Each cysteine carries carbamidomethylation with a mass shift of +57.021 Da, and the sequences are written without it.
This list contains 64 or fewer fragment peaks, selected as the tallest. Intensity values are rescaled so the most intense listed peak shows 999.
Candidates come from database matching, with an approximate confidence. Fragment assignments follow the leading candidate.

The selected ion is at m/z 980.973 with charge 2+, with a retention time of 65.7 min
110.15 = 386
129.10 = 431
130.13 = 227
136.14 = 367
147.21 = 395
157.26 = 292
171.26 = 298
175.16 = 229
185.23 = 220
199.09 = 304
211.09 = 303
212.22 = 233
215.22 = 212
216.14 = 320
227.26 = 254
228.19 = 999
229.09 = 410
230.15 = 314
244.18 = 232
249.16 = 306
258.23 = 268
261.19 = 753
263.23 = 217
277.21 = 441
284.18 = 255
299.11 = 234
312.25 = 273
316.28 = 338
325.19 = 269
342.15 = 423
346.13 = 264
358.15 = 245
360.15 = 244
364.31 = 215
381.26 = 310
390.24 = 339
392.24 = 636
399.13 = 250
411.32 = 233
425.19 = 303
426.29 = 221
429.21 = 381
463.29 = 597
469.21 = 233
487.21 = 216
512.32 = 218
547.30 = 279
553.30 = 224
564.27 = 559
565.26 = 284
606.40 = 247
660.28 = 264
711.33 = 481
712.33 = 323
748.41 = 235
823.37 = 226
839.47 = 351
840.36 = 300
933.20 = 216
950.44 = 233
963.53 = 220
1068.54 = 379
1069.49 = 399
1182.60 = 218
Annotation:
mz,ion
147.21,y1
261.19,y2
392.24,y3
463.29,y4
564.27,y5
711.33,y6
839.47,y7
1068.54,y9
228.19,b2
342.15,b3
129.10,y1-H2O
244.18,y2-NH3
547.30,y5-NH3
950.44,y8-NH3
211.09,b2-NH3
325.19,b3-NH3
425.19,b4-H2O
512.32,b5-H2O
136.14,Y immonium
Ranked matches:
1. LNNTSSYLTQQFTAMNK | near certain
Modified residues: none
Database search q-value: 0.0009
Observed mass: 1959.931 Da
Order not shown by the fragments: L1-N2, T4-L8, T9-Q10

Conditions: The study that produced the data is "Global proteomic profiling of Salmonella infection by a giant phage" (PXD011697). Sample details: organism: Salmonella enterica serovar Typhimurium; material: cells; medium: M9CA medium with glucose. Digest: trypsin. Source instrument: Orbitrap Fusion Lumos. Fragment tolerance: 0.5 m/z.